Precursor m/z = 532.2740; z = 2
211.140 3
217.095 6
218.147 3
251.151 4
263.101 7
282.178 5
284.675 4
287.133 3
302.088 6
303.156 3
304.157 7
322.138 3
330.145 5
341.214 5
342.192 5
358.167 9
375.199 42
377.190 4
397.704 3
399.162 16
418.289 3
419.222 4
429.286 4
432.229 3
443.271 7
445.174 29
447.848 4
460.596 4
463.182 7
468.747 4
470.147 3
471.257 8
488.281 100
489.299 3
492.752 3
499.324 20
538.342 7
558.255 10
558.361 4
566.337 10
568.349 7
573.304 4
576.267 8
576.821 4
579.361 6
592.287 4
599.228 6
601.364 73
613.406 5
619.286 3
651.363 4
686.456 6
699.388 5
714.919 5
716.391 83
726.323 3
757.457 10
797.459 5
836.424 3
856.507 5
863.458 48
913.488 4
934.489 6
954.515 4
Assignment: EAFDLLAER
Confidence in the match: almost certain
Modifications: none; Formula: C47H74N12O16; Calculated monoisotopic mass: 1062.5346 Da; Matched intensity: 65%; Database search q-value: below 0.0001; Source protein: Quinone oxidoreductase (CCNA_00809, A0A0H3C6C3); Observed mass: 1062.533 Da; Order not shown by the fragments: E8-R9
Marked peaks: 263.101 = int FD, 287.133 = y(2)-17, 304.157 = y(2), 330.145 = b(3)-18, 358.167 = y(3)-17, 375.199 = y(3), 432.229 = y(7)(2+), 445.174 = b(4)-18, 463.182 = b(4), 471.257 = y(4)-17, 488.281 = y(4), 558.255 = b(5)-18, 576.267 = b(5), 601.364 = y(5), 716.391 = y(6), 863.458 = y(7), 934.489 = y(8)

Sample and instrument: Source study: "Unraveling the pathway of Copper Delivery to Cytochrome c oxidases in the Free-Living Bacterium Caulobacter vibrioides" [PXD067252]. Sample: Caulobacter vibrioides NA1000. Conditions of this sample: strain: NA1000; material: whole cells. The digesting enzyme was trypsin. Source instrument: timsTOF Pro.